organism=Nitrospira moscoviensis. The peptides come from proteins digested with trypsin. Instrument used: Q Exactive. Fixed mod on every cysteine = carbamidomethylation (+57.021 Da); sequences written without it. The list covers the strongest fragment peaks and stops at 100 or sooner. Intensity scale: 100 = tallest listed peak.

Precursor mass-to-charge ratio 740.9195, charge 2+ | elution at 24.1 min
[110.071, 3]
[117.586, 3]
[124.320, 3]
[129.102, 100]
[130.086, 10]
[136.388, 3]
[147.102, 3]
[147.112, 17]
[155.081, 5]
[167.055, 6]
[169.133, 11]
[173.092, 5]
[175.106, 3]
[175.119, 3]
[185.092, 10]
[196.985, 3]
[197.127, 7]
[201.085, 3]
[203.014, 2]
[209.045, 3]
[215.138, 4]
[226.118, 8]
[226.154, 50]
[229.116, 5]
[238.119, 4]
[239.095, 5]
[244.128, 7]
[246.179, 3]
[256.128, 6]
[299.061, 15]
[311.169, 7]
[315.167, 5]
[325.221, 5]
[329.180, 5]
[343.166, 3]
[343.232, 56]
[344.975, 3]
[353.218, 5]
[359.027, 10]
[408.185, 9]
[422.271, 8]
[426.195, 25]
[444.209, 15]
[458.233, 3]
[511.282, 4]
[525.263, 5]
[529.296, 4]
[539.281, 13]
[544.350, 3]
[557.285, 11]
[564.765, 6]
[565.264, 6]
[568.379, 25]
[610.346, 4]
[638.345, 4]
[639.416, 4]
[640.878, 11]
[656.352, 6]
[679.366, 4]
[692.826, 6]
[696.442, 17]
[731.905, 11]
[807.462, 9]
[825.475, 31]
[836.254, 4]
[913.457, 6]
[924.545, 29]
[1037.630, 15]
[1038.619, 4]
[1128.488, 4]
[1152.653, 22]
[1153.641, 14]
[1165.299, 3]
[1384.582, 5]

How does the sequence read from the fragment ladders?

At charge 2+, a precursor m/z of 740.9195 gives a neutral mass of 1479.824 Da.

y series, read from the C-terminus, starting from water plus a proton (19.018):
y1 147.112: +128.094 = K
y2 246.179: +99.067 = V
y3 343.232: +97.053 = P
y5 568.379: +225.147 = possibly K + P (order not shown)
y6 639.416: +71.037 = A
y7 696.442: +57.026 = G
y8 825.475: +129.033 = E
y9 924.545: +99.070 = V
y10 1037.630: +113.085 = L/I
y11 1152.653: +115.023 = D
Remainder from the last y ion to MH+: 328.18 = an unresolved gap

Beginning at a proton (1.007), read the b ions from the N-terminus:
b2 201.085: +200.078 = possibly A + E (order not shown)
b3 329.180: +128.095 = K
b4 444.209: +115.029 = D
b5 557.285: +113.076 = L/I
b6 656.352: +99.067 = V
b? 913.457: +257.105 = possibly A + W, or E + Q (order not shown)

These steps get as far as [200.078]KDLVEGA[225.147]PVK, leaving the gaps open. L stands for leucine or isoleucine, which have the same mass.

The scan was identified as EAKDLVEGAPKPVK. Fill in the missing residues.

The gap of 200.078 is EA, calculated 200.080.
The gap of 225.147 is PK, calculated 225.148.
Whole peptide: calculated 1479.830 Da, measured 1479.824.

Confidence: 0.99
Peaks accounted for:
y1: 147.112
y2: 246.179
y3: 343.232
y5: 568.379
y6: 639.416
y7: 696.442
y8: 825.475
y9: 924.545
y10: 1037.630
y11: 1152.653
y12 2+: 640.878
b2: 201.085
b3: 329.180
b4: 444.209
b5: 557.285
b6: 656.352
b9: 913.457
y1-H2O: 129.102
y1-NH3: 130.086
y3-H2O: 325.221
y8-H2O: 807.462
b3-H2O: 311.169
b4-H2O: 426.195
b5-H2O: 539.281
b6-H2O: 638.345
a2: 173.092
a5: 529.296
precursor-H2O 2+: 731.905
internal PV-CO: 169.133
internal PV: 197.127
internal GAP: 226.118
internal PK: 226.154
internal DL: 229.116
internal KD: 244.128
internal AKD: 315.167
internal PKPV: 422.271